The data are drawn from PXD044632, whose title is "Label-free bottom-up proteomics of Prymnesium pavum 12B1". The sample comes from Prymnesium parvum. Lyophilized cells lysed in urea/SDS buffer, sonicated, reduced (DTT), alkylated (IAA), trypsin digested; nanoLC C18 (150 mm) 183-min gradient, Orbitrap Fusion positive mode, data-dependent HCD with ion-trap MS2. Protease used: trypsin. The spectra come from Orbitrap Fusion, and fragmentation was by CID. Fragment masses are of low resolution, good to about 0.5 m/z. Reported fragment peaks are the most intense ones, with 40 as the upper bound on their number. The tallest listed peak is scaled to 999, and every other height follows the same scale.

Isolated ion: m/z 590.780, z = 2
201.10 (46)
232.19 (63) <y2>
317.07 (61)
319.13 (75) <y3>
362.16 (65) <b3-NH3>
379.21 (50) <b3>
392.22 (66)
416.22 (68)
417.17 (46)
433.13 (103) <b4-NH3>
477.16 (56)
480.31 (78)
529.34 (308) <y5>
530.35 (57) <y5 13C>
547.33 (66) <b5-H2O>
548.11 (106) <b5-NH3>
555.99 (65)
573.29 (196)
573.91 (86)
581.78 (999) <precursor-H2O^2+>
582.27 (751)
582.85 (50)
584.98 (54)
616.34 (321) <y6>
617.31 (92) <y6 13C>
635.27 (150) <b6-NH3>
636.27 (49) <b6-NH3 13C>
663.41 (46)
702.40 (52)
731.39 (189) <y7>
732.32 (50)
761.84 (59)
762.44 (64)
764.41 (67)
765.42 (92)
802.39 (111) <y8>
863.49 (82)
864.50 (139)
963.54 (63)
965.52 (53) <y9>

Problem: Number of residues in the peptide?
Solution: Residue count: 11.

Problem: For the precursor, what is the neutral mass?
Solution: 1179.545 Da, which is the difference m/z − 1.00728 multiplied by 2.

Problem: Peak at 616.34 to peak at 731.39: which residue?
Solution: Gap: 115.05 | Match: aspartate (D) | Residue mass: 115.03

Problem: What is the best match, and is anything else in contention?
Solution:
- QSYADSPLSGR - near certain

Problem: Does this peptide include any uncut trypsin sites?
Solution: Missed cleavages: none.

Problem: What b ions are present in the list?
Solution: b3.

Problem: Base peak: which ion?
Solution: The peak at m/z 581.78 is precursor-H2O^2+: the whole peptide after loss of water.

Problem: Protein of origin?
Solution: Pyruvate kinase (AB1Y20_006567, A0AB34IXT3), residues 660 to 670.